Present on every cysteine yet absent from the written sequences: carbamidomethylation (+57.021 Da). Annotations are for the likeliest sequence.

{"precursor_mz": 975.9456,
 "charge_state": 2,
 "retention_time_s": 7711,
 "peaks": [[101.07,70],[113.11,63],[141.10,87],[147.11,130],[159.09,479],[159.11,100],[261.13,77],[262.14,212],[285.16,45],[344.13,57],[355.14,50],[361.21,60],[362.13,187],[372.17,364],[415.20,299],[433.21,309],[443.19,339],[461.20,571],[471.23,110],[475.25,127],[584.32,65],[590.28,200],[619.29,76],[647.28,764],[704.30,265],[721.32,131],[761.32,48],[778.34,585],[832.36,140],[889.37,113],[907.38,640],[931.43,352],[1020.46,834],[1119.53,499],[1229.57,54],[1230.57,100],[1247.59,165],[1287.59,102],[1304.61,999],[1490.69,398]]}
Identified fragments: 101.07 = immonium Q, 147.11 = y1, 159.09 = immonium W, 262.14 = y2, 285.16 = GQV internal, 344.13 = b3-18, 361.21 = y3, 362.13 = b3, 372.17 = WGQ internal, 433.21 = a4, 443.19 = b4-18, 461.20 = b4, 471.23 = VWGQ internal, 475.25 = y4, 590.28 = y5, 619.29 = a5, 647.28 = b5, 704.30 = b6, 721.32 = y6, 761.32 = y7-17, 778.34 = y7, 832.36 = b7, 889.37 = y8-18, 907.38 = y8, 931.43 = b8, 1020.46 = y9, 1119.53 = y10, 1229.57 = y11-18, 1230.57 = b11, 1247.59 = y11, 1287.59 = y12-17, 1304.61 = y12, 1490.69 = y13
Assignment: (-17.03)-QYSVWGQVIEGMDNVDK 0.99
Modified residues: cyclisation to pyroglutamate on the N-terminus; Calculated monoisotopic mass: 1949.8829 Da; Mass error: -3.2 ppm; Matched intensity: 93%; Cleavages seen: 14 of 16; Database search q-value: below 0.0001; Measured neutral mass: 1949.877 Da

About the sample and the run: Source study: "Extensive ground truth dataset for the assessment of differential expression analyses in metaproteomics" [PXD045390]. Proteins were proteolysed with trypsin. Spectra from Orbitrap Exploris 480, fragmentation method HCD.